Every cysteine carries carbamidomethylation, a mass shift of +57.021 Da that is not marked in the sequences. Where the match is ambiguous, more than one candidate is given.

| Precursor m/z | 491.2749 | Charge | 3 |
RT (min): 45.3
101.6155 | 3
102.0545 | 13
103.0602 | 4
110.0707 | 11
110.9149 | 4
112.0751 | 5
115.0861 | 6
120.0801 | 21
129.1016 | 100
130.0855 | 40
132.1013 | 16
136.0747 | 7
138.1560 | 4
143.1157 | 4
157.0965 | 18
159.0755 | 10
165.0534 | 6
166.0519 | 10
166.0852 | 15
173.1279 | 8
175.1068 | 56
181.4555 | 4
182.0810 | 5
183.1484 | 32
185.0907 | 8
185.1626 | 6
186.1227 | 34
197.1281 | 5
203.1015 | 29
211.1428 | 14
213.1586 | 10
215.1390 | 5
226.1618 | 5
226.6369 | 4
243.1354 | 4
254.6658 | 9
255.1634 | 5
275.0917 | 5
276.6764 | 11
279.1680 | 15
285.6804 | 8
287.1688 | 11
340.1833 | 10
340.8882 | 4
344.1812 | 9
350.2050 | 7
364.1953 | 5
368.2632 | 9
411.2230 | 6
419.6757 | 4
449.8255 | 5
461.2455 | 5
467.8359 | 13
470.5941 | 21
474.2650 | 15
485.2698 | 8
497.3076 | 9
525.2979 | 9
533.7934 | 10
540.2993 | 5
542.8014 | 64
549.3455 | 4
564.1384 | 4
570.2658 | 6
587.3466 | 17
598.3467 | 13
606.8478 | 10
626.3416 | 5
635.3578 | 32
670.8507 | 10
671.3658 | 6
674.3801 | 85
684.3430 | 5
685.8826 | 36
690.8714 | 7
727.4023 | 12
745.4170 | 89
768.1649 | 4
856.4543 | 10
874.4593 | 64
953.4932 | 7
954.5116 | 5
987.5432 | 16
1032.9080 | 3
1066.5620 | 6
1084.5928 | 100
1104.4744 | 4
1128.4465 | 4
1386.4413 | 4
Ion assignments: 1084.5928 is y10, 745.4170 is y7, 674.3801 is y6, 542.8014 is y10^2, 874.4593 is y8, 175.1068 is a2, 685.8826 is y13^2, 186.1227 is internal GK, 635.3578 is y12^2, 183.1484 is internal PI-CO, 203.1015 is b2, 587.3466 is y5, 132.1013 is y1, 987.5432 is y9, 474.2650 is y4, 211.1428 is internal PI, 102.0545 is E immonium, 727.4023 is b7, 287.1688 is internal TGK, 856.4543 is y8-H2O, 159.0755 is internal TG, 340.1833 is internal PIE, 533.7934 is y10-H2O^2, 606.8478 is y11^2, 185.0907 is b2-H2O, 485.2698 is b5, 411.2230 is internal PIEA, 243.1354 is b5^2
Best match: TTGKPIEASIRGEL
Estimated probability: 0.99
Formula: C63H110N18O22
Share of listed intensity explained: 59%
Protein: Annexin A6 (ANXA6, P08133)
Residues: 221-234
Organism: Homo sapiens
Precursor neutral mass: 1470.803 Da

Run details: This sample is of Homo sapiens origin. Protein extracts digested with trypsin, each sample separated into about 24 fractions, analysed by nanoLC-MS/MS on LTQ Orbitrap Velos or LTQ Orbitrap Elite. MS2 fragmentation method: HCD.